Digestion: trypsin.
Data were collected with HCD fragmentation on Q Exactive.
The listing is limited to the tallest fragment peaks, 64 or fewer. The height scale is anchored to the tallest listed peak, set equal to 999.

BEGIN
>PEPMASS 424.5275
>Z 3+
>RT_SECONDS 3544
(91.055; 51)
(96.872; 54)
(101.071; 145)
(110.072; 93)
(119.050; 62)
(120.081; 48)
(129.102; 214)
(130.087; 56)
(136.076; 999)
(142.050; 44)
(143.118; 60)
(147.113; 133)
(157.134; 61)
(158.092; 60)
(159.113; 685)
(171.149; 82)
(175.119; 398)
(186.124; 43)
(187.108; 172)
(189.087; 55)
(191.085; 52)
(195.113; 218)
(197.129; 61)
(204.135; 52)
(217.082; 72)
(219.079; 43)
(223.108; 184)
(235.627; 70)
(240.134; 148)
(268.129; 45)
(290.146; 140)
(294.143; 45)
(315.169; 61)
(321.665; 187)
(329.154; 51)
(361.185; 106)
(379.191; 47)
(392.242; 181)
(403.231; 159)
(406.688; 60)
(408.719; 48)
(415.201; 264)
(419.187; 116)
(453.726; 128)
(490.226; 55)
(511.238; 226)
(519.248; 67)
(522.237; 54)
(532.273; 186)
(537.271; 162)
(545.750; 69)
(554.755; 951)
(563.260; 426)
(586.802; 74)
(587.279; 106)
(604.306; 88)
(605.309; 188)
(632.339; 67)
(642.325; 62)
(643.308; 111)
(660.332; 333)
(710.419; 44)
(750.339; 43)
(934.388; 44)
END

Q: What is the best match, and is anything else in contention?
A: YSDRYPEADR
Est. probability: 0.99

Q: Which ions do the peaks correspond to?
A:
  136.076 imm Y
  158.092 y1-NH3
  175.119 y1
  223.108 a2
  290.146 y2
  294.143 y5 2+
  361.185 y3
  453.726 y7 2+
  490.226 y4
  511.238 y8 2+
  545.750 y9-H2O 2+
  554.755 y9 2+
  587.279 y5
  750.339 y6

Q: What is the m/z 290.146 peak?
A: The identity of the m/z 290.146 peak is y2: the last 2 residues (DR), charge 1+.

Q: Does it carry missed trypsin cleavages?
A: 1 left uncut: after R4.

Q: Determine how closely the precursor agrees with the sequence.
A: Calculated m/z: 424.5266; error: +2.2 ppm.

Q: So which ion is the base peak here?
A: For m/z 136.076, the assignment is imm Y: the immonium ion of tyrosine.